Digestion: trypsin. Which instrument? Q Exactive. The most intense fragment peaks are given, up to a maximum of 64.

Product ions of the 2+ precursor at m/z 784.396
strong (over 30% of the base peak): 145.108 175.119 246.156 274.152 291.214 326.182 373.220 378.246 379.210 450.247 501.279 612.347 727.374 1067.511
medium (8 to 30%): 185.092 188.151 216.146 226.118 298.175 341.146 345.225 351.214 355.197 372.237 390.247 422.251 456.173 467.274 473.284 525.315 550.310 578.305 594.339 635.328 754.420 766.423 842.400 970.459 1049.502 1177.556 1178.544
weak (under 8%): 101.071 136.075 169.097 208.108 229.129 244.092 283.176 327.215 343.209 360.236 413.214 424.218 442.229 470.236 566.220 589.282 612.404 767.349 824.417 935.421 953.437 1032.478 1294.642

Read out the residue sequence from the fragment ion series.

The precursor has m/z 784.396 and charge 2+, which gives a neutral mass of 1566.777 Da.

With water plus a proton (19.018) as the starting point, the y ladder from the C-terminus reads:
y1 291.214: +272.196 = K(+144.10)
y2 378.246: +87.032 = S
y3 525.315: +147.069 = F
y4 612.347: +87.032 = S
y5 727.374: +115.027 = D
y6 842.400: +115.026 = D
y7 970.459: +128.059 = Q
y8 1067.511: +97.052 = P
y10 1294.642: +227.131 = tentatively A + R, or L/I + N, or Q + V, order unknown
Remainder from the last y ion to MH+: 273.14 = E with the terminal +144.10

b ladder, read from the N-terminal end, beginning with a proton (1.007):
b1 274.152: +273.145 = E with the terminal +144.10
b2 373.220: +99.068 = V
b3 501.279: +128.059 = Q

Peptide match [iTRAQ4plex]-EVQPQDDSFSK[iTRAQ4plex]; calc. mass 1566.777 Da.

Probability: 0.99
Peak labels: immonium Q at 101.071, tag ion at 145.108, int QP at 226.118, int QD at 244.092, a1+ at 246.156, b1+ at 274.152, y1+ at 291.214, int PQD at 341.146, a2+ at 345.225, y2-H2O+ at 360.236, b2+ at 373.220, y2+ at 378.246, int PQDD at 456.173, a3+ at 473.284, b3+ at 501.279, y3+ at 525.315, y9-H2O++ at 589.282, y4-H2O+ at 594.339, y4+ at 612.347, y5+ at 727.374, y6+ at 842.400, y7-NH3+ at 953.437, y7+ at 970.459, y8-H2O+ at 1049.502, y8+ at 1067.511, y9-H2O+ at 1177.556, y9-NH3+ at 1178.544, y10+ at 1294.642